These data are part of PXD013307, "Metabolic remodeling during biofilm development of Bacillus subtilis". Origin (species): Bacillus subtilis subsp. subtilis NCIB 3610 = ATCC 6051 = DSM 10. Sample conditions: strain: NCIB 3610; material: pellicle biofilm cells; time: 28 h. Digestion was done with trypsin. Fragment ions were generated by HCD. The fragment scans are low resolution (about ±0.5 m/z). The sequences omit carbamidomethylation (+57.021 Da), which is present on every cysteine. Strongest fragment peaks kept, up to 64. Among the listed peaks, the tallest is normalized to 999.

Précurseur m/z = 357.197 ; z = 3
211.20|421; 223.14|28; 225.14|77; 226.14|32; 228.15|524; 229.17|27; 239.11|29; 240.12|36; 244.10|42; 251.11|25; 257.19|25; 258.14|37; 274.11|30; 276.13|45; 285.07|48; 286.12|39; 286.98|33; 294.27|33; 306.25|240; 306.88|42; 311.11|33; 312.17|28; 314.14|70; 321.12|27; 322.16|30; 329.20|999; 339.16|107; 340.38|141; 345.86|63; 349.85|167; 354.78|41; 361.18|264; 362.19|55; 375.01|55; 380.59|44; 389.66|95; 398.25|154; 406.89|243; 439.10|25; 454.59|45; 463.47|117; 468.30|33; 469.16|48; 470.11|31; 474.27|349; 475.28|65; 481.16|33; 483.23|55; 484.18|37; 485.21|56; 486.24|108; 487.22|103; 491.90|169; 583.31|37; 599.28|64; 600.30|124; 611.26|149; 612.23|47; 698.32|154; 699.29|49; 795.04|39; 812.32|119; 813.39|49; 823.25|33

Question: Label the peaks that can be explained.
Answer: y2 at 274.11, y3 at 361.18, y4 at 474.27, y5 at 611.26, y5++ at 306.25, y6 at 698.32, y6++ at 349.85, y7 at 812.32, y7++ at 406.89, y8++ at 463.47, y9++ at 491.90, b3 at 258.14, b3-H2O at 240.12, b8-H2O++ at 389.66, y3 isotope at 362.19, y4 isotope at 475.28, y5 isotope at 612.23, y6 isotope at 699.29, y7 isotope at 813.39

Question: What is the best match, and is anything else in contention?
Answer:
  SGLNSHISVR, near certain

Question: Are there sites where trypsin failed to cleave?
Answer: The peptide contains none.

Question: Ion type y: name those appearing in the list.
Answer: y2, y3, y4, y5, y6, y7, y8 and y9.